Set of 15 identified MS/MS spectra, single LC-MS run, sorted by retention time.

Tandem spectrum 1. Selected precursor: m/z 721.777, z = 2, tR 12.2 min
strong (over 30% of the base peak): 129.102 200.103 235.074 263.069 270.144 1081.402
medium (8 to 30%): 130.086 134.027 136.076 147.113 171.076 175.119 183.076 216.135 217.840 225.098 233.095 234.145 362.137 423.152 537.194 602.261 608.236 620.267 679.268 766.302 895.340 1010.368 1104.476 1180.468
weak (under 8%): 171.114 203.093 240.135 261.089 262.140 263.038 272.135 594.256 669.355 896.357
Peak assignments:
| m/z | ion |
|---|---|
| 147.11 | y1 |
| 262.14 | y2 |
| 423.15 | y3 |
| 537.19 | y4 |
| 608.24 | y5 |
| 679.27 | y6 |
| 766.30 | y7 |
| 895.34 | y8 |
| 1010.37 | y9 |
| 1081.40 | y10 |
| 1180.47 | y11 |
| 263.07 | b2 |
| 362.14 | b3 |
| 129.10 | y1-H2O |
| 130.09 | y1-NH3 |
| 235.07 | a2 |
| 171.11 | int(VA) |
| 233.10 | int(C[+58.0055]V-CO) |
| 261.09 | int(C[+58.0055]V) |
Rank 1: TC[+58.0055]VADESAANC[+58.0055]DK
How sure: 0.90

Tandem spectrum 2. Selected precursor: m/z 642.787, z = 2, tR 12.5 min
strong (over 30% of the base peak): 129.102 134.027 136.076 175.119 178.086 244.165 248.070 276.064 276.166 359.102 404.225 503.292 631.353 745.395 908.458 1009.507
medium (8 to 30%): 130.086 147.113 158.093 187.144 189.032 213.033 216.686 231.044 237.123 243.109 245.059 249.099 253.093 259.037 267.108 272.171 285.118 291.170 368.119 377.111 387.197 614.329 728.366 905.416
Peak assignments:
| m/z | ion |
|---|---|
| 175.12 | y1 |
| 276.17 | y2 |
| 404.23 | y3 |
| 503.29 | y4 |
| 631.35 | y5 |
| 745.40 | y6 |
| 908.46 | y7 |
| 1009.51 | y8 |
| 276.06 | b2 |
| 377.11 | b3 |
| 158.09 | y1-NH3 |
| 387.20 | y3-NH3 |
| 614.33 | y5-NH3 |
| 728.37 | y6-NH3 |
| 259.04 | b2-NH3 |
| 359.10 | b3-H2O |
| 248.07 | a2 |
| 243.11 | int(NQ) |
| 136.08 | immonium Y |
Rank 1: NC[+58.0055]TYNQVQTR
How sure: 0.90

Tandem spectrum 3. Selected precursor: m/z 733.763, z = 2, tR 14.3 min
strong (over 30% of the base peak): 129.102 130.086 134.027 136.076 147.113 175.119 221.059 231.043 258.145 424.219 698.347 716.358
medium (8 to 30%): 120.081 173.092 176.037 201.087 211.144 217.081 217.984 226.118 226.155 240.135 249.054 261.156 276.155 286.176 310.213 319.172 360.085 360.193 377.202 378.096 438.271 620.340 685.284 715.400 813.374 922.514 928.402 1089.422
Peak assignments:
| m/z | ion |
|---|---|
| 147.11 | y1 |
| 276.16 | y2 |
| 377.20 | y3 |
| 685.28 | y5 |
| 813.37 | y6 |
| 928.40 | y7 |
| 1089.42 | y8 |
| 249.05 | b2 |
| 378.10 | b3 |
| 129.10 | y1-H2O |
| 130.09 | y1-NH3 |
| 258.15 | y2-H2O |
| 231.04 | b2-H2O |
| 360.09 | b3-H2O |
| 134.03 | a1 |
| 221.06 | a2 |
| 217.08 | int(SE) |
| 120.08 | immonium F |
Rank 1: C[+58.0055]SEC[+58.0055]DKC[+58.0055]FTEK
How sure: 0.90

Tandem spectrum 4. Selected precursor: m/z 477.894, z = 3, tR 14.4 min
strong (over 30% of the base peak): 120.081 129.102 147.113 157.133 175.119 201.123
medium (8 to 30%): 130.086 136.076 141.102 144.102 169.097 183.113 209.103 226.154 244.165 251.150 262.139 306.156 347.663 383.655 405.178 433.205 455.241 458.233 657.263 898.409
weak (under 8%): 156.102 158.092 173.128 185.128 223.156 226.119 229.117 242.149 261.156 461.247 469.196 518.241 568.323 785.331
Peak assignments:
| m/z | ion |
|---|---|
| 147.11 | y1 |
| 244.17 | y2 |
| 405.18 | y3 |
| 657.26 | y5 |
| 785.33 | y6 |
| 898.41 | y7 |
| 518.24 | y8^2 |
| 229.12 | b2 |
| 129.10 | y1-H2O |
| 130.09 | y1-NH3 |
| 226.15 | y2-H2O |
| 201.12 | a2 |
| 306.16 | int(PAH) |
Rank 1: DLPAHLQHDC[+58.0055]PK
How sure: 0.90

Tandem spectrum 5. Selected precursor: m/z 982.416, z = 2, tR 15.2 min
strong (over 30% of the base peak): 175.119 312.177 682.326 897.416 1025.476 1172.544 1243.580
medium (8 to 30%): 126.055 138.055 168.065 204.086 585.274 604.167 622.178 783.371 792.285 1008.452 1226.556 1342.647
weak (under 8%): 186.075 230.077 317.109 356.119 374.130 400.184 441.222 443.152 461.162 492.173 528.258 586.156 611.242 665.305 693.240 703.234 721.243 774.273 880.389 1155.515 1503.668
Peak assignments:
| m/z | ion |
|---|---|
| 175.12 | y1 |
| 312.18 | y2 |
| 441.22 | y3 |
| 585.27 | y5 |
| 682.33 | y6 |
| 783.37 | y7 |
| 897.42 | y8 |
| 1025.48 | y9 |
| 1172.54 | y10 |
| 1243.58 | y11 |
| 1342.65 | y12 |
| 1503.67 | y13 |
| 230.08 | b3 |
| 317.11 | b4 |
| 374.13 | b5 |
| 461.16 | b6 |
| 622.18 | b7 |
| 721.24 | b8 |
| 792.29 | b9 |
| 665.31 | y6-NH3 |
| 880.39 | y8-NH3 |
| 1008.45 | y9-NH3 |
| 1155.52 | y10-NH3 |
| 1226.56 | y11-NH3 |
| 356.12 | b5-H2O |
| 443.15 | b6-H2O |
| 604.17 | b7-H2O |
| 703.23 | b8-H2O |
| 774.27 | b9-H2O |
Rank 1: GGDSGSC[+58.0055]VAFQNTPGSEHR
How sure: 0.90

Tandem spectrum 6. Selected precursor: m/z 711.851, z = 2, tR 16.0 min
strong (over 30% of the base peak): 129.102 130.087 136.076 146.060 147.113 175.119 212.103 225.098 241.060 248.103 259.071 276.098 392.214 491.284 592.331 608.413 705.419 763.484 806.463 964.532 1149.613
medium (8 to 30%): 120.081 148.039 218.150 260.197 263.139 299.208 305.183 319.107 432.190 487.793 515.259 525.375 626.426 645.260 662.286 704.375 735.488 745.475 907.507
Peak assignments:
| m/z | ion |
|---|---|
| 147.11 | y1 |
| 260.20 | y2 |
| 225.10 | b2 |
| 129.10 | y1-H2O |
| 130.09 | y1-NH3 |
Rank 1: SHSNHGEVSDLLK
How sure: 0.90

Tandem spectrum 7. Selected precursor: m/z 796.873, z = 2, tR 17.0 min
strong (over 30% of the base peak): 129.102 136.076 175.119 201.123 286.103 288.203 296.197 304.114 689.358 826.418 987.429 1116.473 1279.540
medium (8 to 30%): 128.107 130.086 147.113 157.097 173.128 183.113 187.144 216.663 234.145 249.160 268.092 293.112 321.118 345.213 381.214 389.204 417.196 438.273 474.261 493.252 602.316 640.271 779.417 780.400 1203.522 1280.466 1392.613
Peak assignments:
| m/z | ion |
|---|---|
| 175.12 | y1 |
| 288.20 | y2 |
| 474.26 | y4 |
| 689.36 | y6 |
| 826.42 | y7 |
| 987.43 | y8 |
| 1116.47 | y9 |
| 1279.54 | y10 |
| 640.27 | y10^2 |
| 1392.61 | y11 |
| 201.12 | b2 |
| 183.11 | b2-H2O |
| 296.20 | b3-H2O |
| 173.13 | a2 |
| 293.11 | int(YE) |
| 136.08 | immonium Y |
Rank 1: VTLYEC[+58.0055]HSQGEIR
How sure: 0.90

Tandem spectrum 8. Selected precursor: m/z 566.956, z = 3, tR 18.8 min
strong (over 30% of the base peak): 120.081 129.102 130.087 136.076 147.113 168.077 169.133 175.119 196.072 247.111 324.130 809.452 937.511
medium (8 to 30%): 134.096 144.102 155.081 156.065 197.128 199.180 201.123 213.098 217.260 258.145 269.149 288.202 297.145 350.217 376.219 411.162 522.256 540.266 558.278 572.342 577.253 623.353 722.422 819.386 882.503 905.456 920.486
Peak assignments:
| m/z | ion |
|---|---|
| 147.11 | y1 |
| 376.22 | y3 |
| 572.34 | y5 |
| 882.50 | y8 |
| 129.10 | y1-H2O |
| 130.09 | y1-NH3 |
| 258.15 | y2-NH3 |
| 247.11 | a2 |
Rank 1: C[+58.0055]LPVC[+58.0055]GKPVNPVTQK
How sure: 0.90

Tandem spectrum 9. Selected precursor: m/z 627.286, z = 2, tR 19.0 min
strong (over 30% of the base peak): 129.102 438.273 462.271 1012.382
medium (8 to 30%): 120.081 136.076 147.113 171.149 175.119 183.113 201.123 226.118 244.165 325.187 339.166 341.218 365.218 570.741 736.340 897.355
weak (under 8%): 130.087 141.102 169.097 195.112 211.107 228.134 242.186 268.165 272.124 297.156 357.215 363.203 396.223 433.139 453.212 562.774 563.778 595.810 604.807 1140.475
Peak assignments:
| m/z | ion |
|---|---|
| 175.12 | y1 |
| 453.21 | y3 |
| 736.34 | y5 |
| 897.36 | y6 |
| 1012.38 | y7 |
| 1140.48 | y8 |
| 570.74 | y8^2 |
| 242.19 | b2 |
| 357.22 | b3 |
| 136.08 | immonium Y |
Rank 1: IKDC[+58.0055]PWYDR
How sure: 0.90

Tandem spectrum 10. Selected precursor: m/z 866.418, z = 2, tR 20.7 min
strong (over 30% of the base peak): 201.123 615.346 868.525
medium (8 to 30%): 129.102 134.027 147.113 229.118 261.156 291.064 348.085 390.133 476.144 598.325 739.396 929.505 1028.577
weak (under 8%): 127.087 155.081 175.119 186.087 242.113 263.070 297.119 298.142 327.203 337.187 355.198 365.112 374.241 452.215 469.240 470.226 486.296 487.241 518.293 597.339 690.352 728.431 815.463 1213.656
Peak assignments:
| m/z | ion |
|---|---|
| 147.11 | y1 |
| 261.16 | y2 |
| 374.24 | y3 |
| 518.29 | y5 |
| 615.35 | y6 |
| 728.43 | y7 |
| 815.46 | y8 |
| 929.51 | y9 |
| 1028.58 | y10 |
| 1213.66 | y12 |
| 229.12 | b2 |
| 390.13 | b3 |
| 129.10 | y1-H2O |
| 597.34 | y6-H2O |
| 598.33 | y6-NH3 |
| 201.12 | a2 |
| 127.09 | int(PG-CO) |
| 155.08 | int(PG) |
| 186.09 | int(GQ) |
| 242.11 | int(PGS) |
| 263.07 | int(C[+58.0055]E-CO) |
| 291.06 | int(C[+58.0055]E) |
| 348.09 | int(C[+58.0055]EG) |
| 355.20 | int(SLPG) |
| 469.24 | int(PGSIN) |
| 476.14 | int(C[+58.0055]EGQ) |
Rank 1: DIC[+58.0055]EGQVNSLPGSINK
How sure: 0.90

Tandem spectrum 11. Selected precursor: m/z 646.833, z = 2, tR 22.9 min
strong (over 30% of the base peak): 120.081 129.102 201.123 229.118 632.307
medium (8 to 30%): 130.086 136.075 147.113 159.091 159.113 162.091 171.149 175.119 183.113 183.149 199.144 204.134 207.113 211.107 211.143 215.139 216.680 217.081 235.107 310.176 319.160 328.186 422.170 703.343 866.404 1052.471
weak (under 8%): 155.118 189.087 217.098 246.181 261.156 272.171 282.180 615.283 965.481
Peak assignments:
| m/z | ion |
|---|---|
| 147.11 | y1 |
| 261.16 | y2 |
| 422.17 | y3 |
| 632.31 | y5 |
| 703.34 | y6 |
| 866.40 | y7 |
| 965.48 | y8 |
| 229.12 | b2 |
| 328.19 | b3 |
| 129.10 | y1-H2O |
| 130.09 | y1-NH3 |
| 615.28 | y5-NH3 |
| 211.11 | b2-H2O |
| 310.18 | b3-H2O |
| 201.12 | a2 |
| 171.15 | int(VV-CO) |
| 183.15 | int(PL-CO) |
| 199.14 | int(VV) |
| 207.11 | int(YA-CO) |
| 211.14 | int(PL) |
| 235.11 | int(YA) |
| 282.18 | int(APL) |
| 136.08 | immonium Y |
Rank 1: EVVVYAPLC[+58.0055]NK
How sure: 0.90

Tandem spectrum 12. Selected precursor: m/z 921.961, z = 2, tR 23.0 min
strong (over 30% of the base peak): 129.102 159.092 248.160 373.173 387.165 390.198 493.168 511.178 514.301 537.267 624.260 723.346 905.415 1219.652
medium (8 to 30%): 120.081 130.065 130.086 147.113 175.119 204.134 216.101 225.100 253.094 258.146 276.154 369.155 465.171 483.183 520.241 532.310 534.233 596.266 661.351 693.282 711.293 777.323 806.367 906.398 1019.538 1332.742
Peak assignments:
| m/z | ion |
|---|---|
| 147.11 | y1 |
| 248.16 | y2 |
| 532.31 | y5 |
| 661.35 | y6 |
| 1019.54 | y10 |
| 1219.65 | y12 |
| 1332.74 | y13 |
| 511.18 | b4 |
| 624.26 | b5 |
| 711.29 | b6 |
| 129.10 | y1-H2O |
| 130.09 | y1-NH3 |
| 514.30 | y5-H2O |
| 493.17 | b4-H2O |
| 693.28 | b6-H2O |
| 806.37 | b7-H2O |
| 483.18 | a4 |
| 596.27 | a5 |
Rank 1: EEDHISISSLAEGNITK
How sure: 0.99

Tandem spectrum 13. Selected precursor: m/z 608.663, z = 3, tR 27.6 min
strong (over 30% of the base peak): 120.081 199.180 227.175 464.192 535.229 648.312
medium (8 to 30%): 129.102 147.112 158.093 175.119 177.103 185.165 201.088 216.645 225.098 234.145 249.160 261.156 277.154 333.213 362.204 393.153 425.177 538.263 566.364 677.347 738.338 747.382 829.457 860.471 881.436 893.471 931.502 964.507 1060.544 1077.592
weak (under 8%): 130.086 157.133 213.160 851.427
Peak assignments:
| m/z | ion |
|---|---|
| 175.12 | y1 |
| 393.15 | y3 |
| 464.19 | y4 |
| 535.23 | y5 |
| 648.31 | y6 |
| 747.38 | y7 |
| 860.47 | y8 |
| 931.50 | y9 |
| 1060.54 | y10 |
| 227.18 | b2 |
| 893.47 | b8 |
| 964.51 | b9 |
| 1077.59 | b10 |
| 158.09 | y1-NH3 |
| 199.18 | a2 |
| 185.17 | int(IV-CO) |
| 201.09 | int(EA) |
| 213.16 | int(IV) |
| 225.10 | int(SH) |
| 425.18 | int(SHEA) |
Rank 1: LIEALSHEAIVLAAC[+58.0055]GR
How sure: 0.90

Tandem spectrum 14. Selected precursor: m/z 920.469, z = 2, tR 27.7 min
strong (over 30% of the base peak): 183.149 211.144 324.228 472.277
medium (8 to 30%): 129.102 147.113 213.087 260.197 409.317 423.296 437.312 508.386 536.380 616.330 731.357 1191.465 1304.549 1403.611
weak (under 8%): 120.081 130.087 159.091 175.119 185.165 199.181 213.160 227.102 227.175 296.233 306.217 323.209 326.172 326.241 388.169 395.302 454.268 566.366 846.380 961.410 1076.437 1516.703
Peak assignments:
| m/z | ion |
|---|---|
| 147.11 | y1 |
| 260.20 | y2 |
| 472.28 | y4 |
| 616.33 | y6 |
| 731.36 | y7 |
| 846.38 | y8 |
| 961.41 | y9 |
| 1076.44 | y10 |
| 1191.47 | y11 |
| 1304.55 | y12 |
| 1403.61 | y13 |
| 1516.70 | y14 |
| 211.14 | b2 |
| 324.23 | b3 |
| 437.31 | b4 |
| 536.38 | b5 |
| 129.10 | y1-H2O |
| 130.09 | y1-NH3 |
| 454.27 | y4-H2O |
| 306.22 | b3-H2O |
| 183.15 | a2 |
| 296.23 | a3 |
| 409.32 | a4 |
| 508.39 | a5 |
| 185.17 | int(IV-CO) |
| 199.18 | int(LI-CO) |
| 213.09 | int(PD) |
| 213.16 | int(IV) |
| 227.18 | int(LI) |
| 326.17 | int(PDL) |
| 326.24 | int(LIV) |
| 423.30 | int(PLIV) |
Rank 1: LPLIVIDDDDDGSPDLK
How sure: 0.99

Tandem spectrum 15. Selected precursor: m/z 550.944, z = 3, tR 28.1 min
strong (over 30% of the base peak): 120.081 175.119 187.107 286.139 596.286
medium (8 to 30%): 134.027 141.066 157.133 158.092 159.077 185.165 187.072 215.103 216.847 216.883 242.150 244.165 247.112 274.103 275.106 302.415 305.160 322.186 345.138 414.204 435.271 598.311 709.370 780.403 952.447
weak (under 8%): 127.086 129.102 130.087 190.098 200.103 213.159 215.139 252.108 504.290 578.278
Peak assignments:
| m/z | ion |
|---|---|
| 175.12 | y1 |
| 322.19 | y2 |
| 435.27 | y3 |
| 596.29 | y4 |
| 709.37 | y5 |
| 780.40 | y6 |
| 952.45 | y8 |
| 187.07 | b2 |
| 286.14 | b3 |
| 598.31 | b6 |
| 158.09 | y1-NH3 |
| 305.16 | y2-NH3 |
| 578.28 | y4-H2O |
| 159.08 | a2 |
| 185.17 | int(VI-CO) |
| 187.11 | int(DV-CO) |
| 200.10 | int(QA) |
| 213.16 | int(VI) |
| 215.10 | int(DV) |
| 242.15 | int(IQ) |
| 247.11 | int(IC[+58.0055]-CO) |
| 274.10 | int(TGD) |
| 275.11 | int(IC[+58.0055]) |
| 345.14 | int(ATGD) |
| 120.08 | immonium F |
Rank 1: ADVIQATGDAIC[+58.0055]IFR
How sure: 0.90

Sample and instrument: In terms of species, the sample is from Mus musculus. The study asks how the histone H2A/H2B chaperone FACT silences endogenous retroviruses in mouse embryonic stem cells. To find Ssrp1 interaction partners, HA-tagged Ssrp1 was immunoprecipitated from mouse embryonic stem cells and compared with cells expressing the HA tag alone. Anti-HA magnetic bead immunoprecipitation from cell lysates, SDS elution, SDS-PAGE, digestion and labelling; EASY-nLC 1200 coupled to Q Exactive HF-X; searched with Proteome Discoverer 2.2. The sample: strain: E14 embryonic stem cells; material: cells; treatment: bait: 3HA-Ssrp1; extract: anti-HA immunoprecipitation. The peptides result from digestion with trypsin. Fragmentation type: HCD.